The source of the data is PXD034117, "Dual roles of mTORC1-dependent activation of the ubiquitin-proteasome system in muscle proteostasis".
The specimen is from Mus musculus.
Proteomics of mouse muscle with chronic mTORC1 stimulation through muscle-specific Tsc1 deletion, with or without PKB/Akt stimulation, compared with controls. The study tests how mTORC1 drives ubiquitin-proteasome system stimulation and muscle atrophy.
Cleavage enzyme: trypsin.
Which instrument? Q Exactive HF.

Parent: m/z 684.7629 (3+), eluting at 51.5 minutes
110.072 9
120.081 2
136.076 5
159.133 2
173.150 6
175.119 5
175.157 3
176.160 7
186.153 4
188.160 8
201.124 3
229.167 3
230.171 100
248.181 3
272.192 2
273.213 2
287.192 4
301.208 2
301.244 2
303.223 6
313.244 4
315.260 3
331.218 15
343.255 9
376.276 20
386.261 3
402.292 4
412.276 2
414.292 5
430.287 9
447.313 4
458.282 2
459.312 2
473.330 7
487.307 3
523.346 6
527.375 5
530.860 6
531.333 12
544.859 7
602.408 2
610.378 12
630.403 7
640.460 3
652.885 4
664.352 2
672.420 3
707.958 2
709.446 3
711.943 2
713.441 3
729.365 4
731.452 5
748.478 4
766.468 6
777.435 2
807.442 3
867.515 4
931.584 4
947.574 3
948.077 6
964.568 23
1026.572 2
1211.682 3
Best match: (tmt)-TVTVTK(tmt)PTGVSFK(tmt) (confidence 99%)
Chemical formula: C86[13C]12H165N18[15N]3O25; Calculated monoisotopic mass: 2051.2599 Da; Bond coverage: 12 of 12; Protein match: CCR4-NOT transcription complex subunit 1 (Cnot1, Q6ZQ08)
Fragment ions:
* 120.081 = imm(F)
* 230.171 = tag ion
* 303.223 = a(1)
* 331.218 = b(1)
* 376.276 = y(1)
* 402.292 = a(2)
* 412.276 = b(2)-H2O
* 430.287 = b(2)
* 523.346 = y(2)
* 531.333 = b(3)
* 544.859 = b(6)^2
* 602.408 = a(4)
* 610.378 = y(3)
* 630.403 = b(4)
* 672.420 = b(9)^2
* 709.446 = y(4)
* 711.943 = y(9)^2
* 713.441 = b(5)-H2O
* 731.452 = b(5)
* 766.468 = y(5)
* 867.515 = y(6)
* 964.568 = y(7)
Likely co-fragmented peptide: (tmt)-LAIIPGGGGTQR, charge 2, m/z 684.91; its peaks: y(1) 175.119, b(2) 414.292, b(3) 527.375, b(4) 640.460, y(8) 729.365, y(11) 1026.572